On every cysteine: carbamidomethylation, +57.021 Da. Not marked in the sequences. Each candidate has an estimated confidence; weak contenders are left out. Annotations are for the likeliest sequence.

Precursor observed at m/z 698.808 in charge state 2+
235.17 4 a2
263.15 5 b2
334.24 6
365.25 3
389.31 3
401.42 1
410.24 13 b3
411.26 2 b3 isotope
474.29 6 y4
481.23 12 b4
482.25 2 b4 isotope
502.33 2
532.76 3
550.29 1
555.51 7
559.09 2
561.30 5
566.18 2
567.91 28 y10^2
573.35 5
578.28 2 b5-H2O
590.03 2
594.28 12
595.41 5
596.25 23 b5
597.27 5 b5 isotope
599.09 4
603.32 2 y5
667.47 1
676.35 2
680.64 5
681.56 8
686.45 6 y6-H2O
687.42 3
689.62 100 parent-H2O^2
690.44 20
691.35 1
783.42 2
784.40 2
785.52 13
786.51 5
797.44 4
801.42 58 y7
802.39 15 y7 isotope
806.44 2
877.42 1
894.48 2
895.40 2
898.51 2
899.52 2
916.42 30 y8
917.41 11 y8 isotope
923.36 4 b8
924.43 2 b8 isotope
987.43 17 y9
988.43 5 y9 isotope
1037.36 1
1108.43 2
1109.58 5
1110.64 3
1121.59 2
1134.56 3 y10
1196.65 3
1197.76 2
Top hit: DFFADPTENANR
Posterior probability: 0.99
Formula: C60H85N17O22; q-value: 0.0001; Precursor neutral mass: 1395.601 Da; Stretches of unproven order: D1-F2, P6-T7, N9-R12

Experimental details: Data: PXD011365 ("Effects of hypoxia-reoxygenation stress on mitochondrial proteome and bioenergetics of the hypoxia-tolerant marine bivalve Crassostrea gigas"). Organism of origin: Magallana gigas. Protease: trypsin. The fragment scans are low resolution (about ±0.5 m/z).